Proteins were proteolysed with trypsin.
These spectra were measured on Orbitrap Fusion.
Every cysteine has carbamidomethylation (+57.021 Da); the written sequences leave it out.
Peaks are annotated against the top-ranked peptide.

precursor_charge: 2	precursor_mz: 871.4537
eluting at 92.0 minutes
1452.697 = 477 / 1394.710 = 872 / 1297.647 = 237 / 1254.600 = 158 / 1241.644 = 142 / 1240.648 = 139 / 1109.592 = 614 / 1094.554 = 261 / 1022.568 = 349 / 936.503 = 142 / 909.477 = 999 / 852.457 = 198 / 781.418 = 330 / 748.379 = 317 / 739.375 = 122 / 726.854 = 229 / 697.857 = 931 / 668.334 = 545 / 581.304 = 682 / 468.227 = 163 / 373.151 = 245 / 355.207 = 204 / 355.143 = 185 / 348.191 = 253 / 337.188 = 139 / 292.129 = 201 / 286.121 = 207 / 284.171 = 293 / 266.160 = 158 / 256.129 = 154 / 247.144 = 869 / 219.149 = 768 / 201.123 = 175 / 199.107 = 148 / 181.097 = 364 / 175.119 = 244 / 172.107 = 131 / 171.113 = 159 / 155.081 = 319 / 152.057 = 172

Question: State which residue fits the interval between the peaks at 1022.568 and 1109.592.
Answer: Delta = 87.024; match: serine (S) (residue mass 87.032).

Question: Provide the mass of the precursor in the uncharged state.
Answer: Mass (neutral) 1740.893 Da, computed as (m/z − 1.00728) × 2.

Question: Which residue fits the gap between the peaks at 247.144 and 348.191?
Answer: The separation is 101.047, consistent with threonine (T) at residue mass 101.048.

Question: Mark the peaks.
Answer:
* 284.171 = y2
* 355.207 = y3
* 581.304 = y5
* 668.334 = y6
* 781.418 = y7
* 852.457 = y8
* 909.477 = y9
* 1022.568 = y10
* 1109.592 = y11
* 1297.647 = y13
* 1394.710 = y14
* 697.857 = y14^2+
* 748.379 = y15^2+
* 247.144 = b2
* 348.191 = b3
* 266.160 = y2-18
* 739.375 = y15-18^2+
* 219.149 = a2
* 155.081 = internal-PG
* 171.113 = internal-LG
* 181.097 = internal-TP-18
* 199.107 = internal-TP
* 201.123 = internal-VT
* 256.129 = internal-TPG
* 286.121 = internal-PGM
* 373.151 = internal-PGMS

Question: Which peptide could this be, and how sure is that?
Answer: FVTPGMSLGALSPEAHK
Confidence: almost certain

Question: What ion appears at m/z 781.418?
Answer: The peak at m/z 781.418 is y7: the last 7 residues (LSPEAHK), charge 1+.

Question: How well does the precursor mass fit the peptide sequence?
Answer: m/z (calc) = 871.4507; error = +3.4 ppm.